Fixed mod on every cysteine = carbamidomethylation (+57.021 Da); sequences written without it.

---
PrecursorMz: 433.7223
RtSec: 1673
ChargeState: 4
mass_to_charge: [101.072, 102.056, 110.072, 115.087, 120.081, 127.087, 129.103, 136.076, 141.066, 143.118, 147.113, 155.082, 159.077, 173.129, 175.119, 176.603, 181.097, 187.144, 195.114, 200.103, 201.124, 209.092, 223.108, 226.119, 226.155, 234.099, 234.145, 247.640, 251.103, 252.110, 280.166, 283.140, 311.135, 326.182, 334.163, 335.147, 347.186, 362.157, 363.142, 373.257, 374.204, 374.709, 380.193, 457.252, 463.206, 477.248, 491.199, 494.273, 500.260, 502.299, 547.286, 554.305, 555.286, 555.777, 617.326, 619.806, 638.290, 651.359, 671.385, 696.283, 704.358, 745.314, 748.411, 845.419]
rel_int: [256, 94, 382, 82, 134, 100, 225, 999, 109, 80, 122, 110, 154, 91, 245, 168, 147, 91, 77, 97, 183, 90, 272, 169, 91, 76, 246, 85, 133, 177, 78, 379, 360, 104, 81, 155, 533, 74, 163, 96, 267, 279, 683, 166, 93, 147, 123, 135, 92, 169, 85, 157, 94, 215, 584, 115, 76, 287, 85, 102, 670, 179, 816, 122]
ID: PQGPPQQGGHPPPPQGR
Probability correct: 99%
Mods: none
From protein: Salivary acidic proline-rich phosphoprotein 1/2 (PRH1, P02810)
Precursor neutral mass: 1730.860 Da
Order taken from the database: P1-Q2, G8-H10, P14-G16
Peak identities: 748.411 (y7), 380.193 (b4), 110.072 (immonium H), 283.140 (b3), 651.359 (y6), 374.709 (y7^2), 101.072 (immonium Q), 175.119 (y1), 555.777 (y11-NH3^2), 252.110 (int. GGH), 226.119 (b2), 457.252 (y4), 554.305 (y5), 477.248 (b5), 619.806 (y12-NH3^2), 326.182 (y6^2), 500.260 (y10^2), 209.092 (b2-NH3)

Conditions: Organism of origin: Homo sapiens. Recorded for this sample: material: saliva; clinical group: healthy; fraction: 1. Digestion of the proteins employed trypsin. Fragmentation was done with HCD.